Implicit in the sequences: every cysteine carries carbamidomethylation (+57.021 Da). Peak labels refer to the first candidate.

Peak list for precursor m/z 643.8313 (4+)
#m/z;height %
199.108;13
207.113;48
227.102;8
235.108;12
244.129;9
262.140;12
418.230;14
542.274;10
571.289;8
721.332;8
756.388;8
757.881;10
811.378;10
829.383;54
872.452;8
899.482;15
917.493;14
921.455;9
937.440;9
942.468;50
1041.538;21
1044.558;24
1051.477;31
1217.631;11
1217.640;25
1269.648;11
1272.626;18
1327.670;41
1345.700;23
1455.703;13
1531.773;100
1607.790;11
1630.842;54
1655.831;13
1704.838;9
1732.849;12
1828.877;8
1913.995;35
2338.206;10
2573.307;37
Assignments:
y2: 262.140
y4: 418.230
y8: 917.493
y11: 1217.640
y12: 1345.700
y13: 1531.773
y14: 1630.842
y20³⁺: 756.388
y21: 2338.206
b2: 235.108
b5: 542.274
b8: 829.383
b9: 942.468
b10: 1041.538
b15: 1655.831
y2-H2O: 244.129
y8-H2O: 899.482
y13-NH3²⁺: 757.881
b8-H2O: 811.378
a2: 207.113
Plausible peptides:
1. SFAHVGTEIVWQGKDEKEIGVDK, 99%
Modified residues: none
Calculated mass: 2571.2969 Da
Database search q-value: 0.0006
Protein match: GDP-mannose 4,6-dehydratase (NEMVEDRAFT_v1g248392, A7T0R9)
Position in protein: 274-296
Taxon: Nematostella vectensis

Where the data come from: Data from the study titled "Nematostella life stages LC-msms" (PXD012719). The sample under study is from Nematostella vectensis. Digestion: trypsin. Tandem mass spectra were obtained on Q Exactive. Peaks come from MaxQuant's processed lists, in which most multiply charged fragments are given as 1+.